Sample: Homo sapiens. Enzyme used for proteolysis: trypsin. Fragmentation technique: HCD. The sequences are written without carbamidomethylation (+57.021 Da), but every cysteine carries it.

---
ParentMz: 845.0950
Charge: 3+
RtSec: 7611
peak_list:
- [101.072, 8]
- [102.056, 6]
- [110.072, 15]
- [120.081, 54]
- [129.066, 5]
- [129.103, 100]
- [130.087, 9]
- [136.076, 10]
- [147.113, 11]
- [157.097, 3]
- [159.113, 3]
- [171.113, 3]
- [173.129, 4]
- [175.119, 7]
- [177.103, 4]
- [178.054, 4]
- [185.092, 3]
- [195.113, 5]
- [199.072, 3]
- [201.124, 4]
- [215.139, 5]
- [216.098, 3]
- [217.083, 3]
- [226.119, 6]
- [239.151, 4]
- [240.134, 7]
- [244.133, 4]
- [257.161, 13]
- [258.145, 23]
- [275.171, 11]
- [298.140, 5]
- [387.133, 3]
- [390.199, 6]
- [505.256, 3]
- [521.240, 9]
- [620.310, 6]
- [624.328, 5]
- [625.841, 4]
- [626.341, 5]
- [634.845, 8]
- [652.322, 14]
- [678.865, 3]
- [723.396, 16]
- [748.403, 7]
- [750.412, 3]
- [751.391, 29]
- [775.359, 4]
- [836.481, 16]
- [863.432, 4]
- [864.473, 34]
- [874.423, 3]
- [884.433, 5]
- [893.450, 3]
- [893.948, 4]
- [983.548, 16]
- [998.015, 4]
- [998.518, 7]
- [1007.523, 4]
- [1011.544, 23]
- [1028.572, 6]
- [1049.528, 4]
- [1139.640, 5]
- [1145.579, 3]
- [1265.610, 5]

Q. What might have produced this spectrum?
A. SRGFGFVLFKESESVDKVMDQK 99%

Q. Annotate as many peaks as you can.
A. 129.103 (y(1)-H2O) | 120.081 (F immonium) | 864.473 (b(8)) | 751.391 (b(7)) | 1011.544 (b(9)) | 258.145 (y(2)-NH3) | 836.481 (a(8)) | 723.396 (a(7)) | 983.548 (a(9)) | 652.322 (b(6)) | 257.161 (y(2)-H2O) | 275.171 (y(2)) | 147.113 (y(1)) | 521.240 (y(4)) | 130.087 (y(1)-NH3) | 101.072 (Q immonium) | 634.845 (b(11)++) | 998.518 (b(18)-NH3++) | 748.403 (y(6)) | 390.199 (y(3)) | 620.310 (y(5)) | 102.056 (E immonium) | 624.328 (a(6)) | 626.341 (b(11)-H2O++ iso1) | 884.433 (b(16)-H2O++) | 1139.640 (b(10)) | 1265.610 (y(11)) | 863.432 (y(7)) | 1049.528 (y(9)) | 625.841 (b(11)-H2O++) | 893.948 (b(16)++ iso1) | 998.015 (b(18)-H2O++) | 893.450 (b(16)++) | 217.083 (internal ES) | 1145.579 (y(20)++) | 199.072 (internal ES-H2O) | 505.256 (b(5))

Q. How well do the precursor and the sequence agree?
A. Against the calculated m/z of 845.0967, the error is -2.0 ppm.

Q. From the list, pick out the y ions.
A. y1, y2, y3, y4, y5, y6, y7, y9, y11 and y20.